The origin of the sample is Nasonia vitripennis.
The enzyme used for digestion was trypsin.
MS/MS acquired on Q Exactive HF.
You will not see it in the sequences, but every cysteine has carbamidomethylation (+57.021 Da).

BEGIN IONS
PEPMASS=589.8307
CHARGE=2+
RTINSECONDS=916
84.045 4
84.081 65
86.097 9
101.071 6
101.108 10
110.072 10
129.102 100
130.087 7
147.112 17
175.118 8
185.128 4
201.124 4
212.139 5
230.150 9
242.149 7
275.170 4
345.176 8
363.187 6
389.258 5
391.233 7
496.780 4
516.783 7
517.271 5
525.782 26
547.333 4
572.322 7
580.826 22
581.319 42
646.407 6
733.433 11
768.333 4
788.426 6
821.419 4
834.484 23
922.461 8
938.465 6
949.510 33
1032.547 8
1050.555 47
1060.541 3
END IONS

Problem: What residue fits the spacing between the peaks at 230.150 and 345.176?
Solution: Here the gap is 115.026, a match for aspartate (D) with its residue mass of 115.027.

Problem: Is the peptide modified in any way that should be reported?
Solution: Negative.

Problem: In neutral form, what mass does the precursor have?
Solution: Mass (neutral) 1177.647 Da, computed as (m/z − 1.00728) × 2.

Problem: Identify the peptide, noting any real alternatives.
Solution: KTDTSVRPFK [high]

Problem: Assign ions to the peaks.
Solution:
| m/z | ion |
|---|---|
| 84.08 | imm(K-NH3) |
| 101.11 | a1 |
| 129.10 | y1-H2O |
| 130.09 | y1-NH3 |
| 147.11 | y1 |
| 212.14 | b2-H2O |
| 230.15 | b2 |
| 345.18 | b3 |
| 391.23 | y3 |
| 516.78 | b9²⁺ |
| 517.27 | y9-NH3²⁺ |
| 525.78 | y9²⁺ |
| 547.33 | y4 |
| 580.83 | precursor-H2O²⁺ |
| 581.32 | precursor-NH3²⁺ |
| 646.41 | y5 |
| 733.43 | y6 |
| 788.43 | b7 |
| 834.48 | y7 |
| 949.51 | y8 |
| 1032.55 | b9 |
| 1050.56 | y9 |

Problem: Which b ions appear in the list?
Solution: b2, b3, b7 and b9.

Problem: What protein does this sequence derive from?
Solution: Epoxide hydrolase (100119048, A0A7M7G3T1), residues 44 to 53.

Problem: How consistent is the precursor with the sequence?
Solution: Error in ppm: +1.1 (calculated m/z 589.8300).